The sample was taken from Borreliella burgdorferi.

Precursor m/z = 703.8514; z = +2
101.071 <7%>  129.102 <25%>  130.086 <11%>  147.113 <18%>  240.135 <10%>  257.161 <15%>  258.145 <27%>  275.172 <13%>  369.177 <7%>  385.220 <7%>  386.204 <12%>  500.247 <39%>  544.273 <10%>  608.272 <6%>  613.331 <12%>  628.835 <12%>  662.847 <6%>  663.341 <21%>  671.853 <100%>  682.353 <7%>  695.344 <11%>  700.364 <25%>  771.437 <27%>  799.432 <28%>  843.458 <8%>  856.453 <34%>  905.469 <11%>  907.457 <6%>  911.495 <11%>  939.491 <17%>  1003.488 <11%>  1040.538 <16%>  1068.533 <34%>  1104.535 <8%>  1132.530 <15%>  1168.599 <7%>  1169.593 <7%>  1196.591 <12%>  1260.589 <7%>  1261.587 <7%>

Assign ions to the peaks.
147.113 (y1 +K); 275.172 (y2 +Q); 608.272 (y5 +GM[Oxidation]E); 907.457 (y8 +LSV); 385.220 (b3 +RVE); 500.247 (b4 +D); 613.331 (b5 +L); 700.364 (b6 +S); 799.432 (b7 +V); 856.453 (b8 +G); 1003.488 (b9 +M[Oxidation]); 1132.530 (b10 +E); 1260.589 (b11 +Q); 129.102 (y1-18); 130.086 (y1-17); 257.161 (y2-18); 258.145 (y2-17); 386.204 (y3-18); 544.273 (y5-64); 843.458 (y8-64); 682.353 (b6-18); 939.491 (b9-64); 1068.533 (b10-64); 1196.591 (b11-64); 771.437 (a7); 1104.535 (a10); 671.853 (precursor-64^2); 695.344 (precursor-17^2); 101.071 (immonium Q); 1261.587 (b11 13C)

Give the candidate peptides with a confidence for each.
RVEDLSVGM[Oxidation]EQK
Estimated confidence: 0.99
Could also be: nothing close